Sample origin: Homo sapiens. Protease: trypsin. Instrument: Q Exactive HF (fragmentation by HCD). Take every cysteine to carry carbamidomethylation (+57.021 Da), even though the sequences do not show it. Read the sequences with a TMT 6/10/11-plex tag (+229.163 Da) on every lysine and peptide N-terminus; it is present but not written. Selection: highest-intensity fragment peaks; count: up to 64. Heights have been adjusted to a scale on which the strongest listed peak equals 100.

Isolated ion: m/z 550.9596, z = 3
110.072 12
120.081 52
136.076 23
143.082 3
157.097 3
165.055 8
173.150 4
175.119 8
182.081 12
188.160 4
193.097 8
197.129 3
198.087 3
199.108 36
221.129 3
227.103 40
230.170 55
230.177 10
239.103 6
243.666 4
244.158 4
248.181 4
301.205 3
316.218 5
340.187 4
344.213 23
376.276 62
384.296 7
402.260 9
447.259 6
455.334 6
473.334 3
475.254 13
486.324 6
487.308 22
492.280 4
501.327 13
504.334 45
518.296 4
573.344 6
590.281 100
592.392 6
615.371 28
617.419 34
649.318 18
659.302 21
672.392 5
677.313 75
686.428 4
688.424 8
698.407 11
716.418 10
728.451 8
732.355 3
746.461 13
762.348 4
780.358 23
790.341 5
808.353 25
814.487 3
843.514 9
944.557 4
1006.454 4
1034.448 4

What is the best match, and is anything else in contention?
NMDSMPELQK (prob. 0.99)

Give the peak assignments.
ion	m/z
PE-CO internal	199.108
PE internal	227.103
whole tag	230.170
y2-NH3^2	244.158
a1	316.218
PEL internal	340.187
b1	344.213
y1	376.276
a2	447.259
b2	475.254
y2-H2O	486.324
y2-NH3	487.308
y2	504.334
b3	590.281
y3	617.419
a4	649.318
b4-H2O	659.302
b4	677.313
y4-H2O	728.451
y4	746.461
a5	780.358
b5-H2O	790.341
b5	808.353
y5	843.514
a7	1006.454
b7	1034.448